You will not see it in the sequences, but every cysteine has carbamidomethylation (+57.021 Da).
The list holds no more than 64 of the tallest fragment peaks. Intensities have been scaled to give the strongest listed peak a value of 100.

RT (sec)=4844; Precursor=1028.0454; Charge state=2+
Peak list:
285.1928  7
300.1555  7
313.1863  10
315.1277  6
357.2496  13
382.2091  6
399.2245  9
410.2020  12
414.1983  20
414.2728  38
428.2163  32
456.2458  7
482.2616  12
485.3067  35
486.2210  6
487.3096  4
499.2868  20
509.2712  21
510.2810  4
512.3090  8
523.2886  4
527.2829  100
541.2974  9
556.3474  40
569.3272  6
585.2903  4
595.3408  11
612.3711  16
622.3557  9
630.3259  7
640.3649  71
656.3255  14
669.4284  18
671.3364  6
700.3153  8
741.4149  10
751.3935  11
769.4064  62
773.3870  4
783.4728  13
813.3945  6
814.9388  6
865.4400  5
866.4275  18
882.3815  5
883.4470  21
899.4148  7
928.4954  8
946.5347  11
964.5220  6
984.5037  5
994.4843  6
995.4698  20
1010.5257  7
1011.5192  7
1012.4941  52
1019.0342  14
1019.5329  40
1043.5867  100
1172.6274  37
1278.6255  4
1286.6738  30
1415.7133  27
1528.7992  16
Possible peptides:
  GAALDVLENEPYNLAAGPLK (high, 99%)
Modified residues: none
Chemical formula: C92H147N23O30
Share of listed intensity explained: 85%
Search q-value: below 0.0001
Measured neutral mass: 2054.076 Da
Order taken from the database: G1-A3, P18-K20
Labelled peaks:
357.2496	y(3)
414.2728	y(4)
485.3067	y(5)
556.3474	y(6)
669.4284	y(7)
783.4728	y(8)
946.5347	y(9)
1043.5867	y(10)
1172.6274	y(11)
1286.6738	y(12)
1415.7133	y(13)
1528.7992	y(14)
928.4954	y(17)(2+)
313.1863	b(4)
428.2163	b(5)
527.2829	b(6)
640.3649	b(7)
769.4064	b(8)
883.4470	b(9)
1012.4941	b(10)
410.2020	b(5)-18
509.2712	b(6)-18
622.3557	b(7)-18
751.3935	b(8)-18
865.4400	b(9)-18
866.4275	b(9)-17
994.4843	b(10)-18
995.4698	b(10)-17
285.1928	a(4)
499.2868	a(6)
612.3711	a(7)
741.4149	a(8)
984.5037	a(10)
1019.0342	precursor-18(2+)
1019.5329	precursor-17(2+)
300.1555	ALD internal
399.2245	ALDV internal
456.2458	VLEN internal
486.2210	LENE internal
630.3259	PYNLAA internal

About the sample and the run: organism=Adineta vaga. Conditions of this sample: material: whole animal soluble protein extract. Cleavage enzyme: trypsin. Analysis was carried out on timsTOF Pro.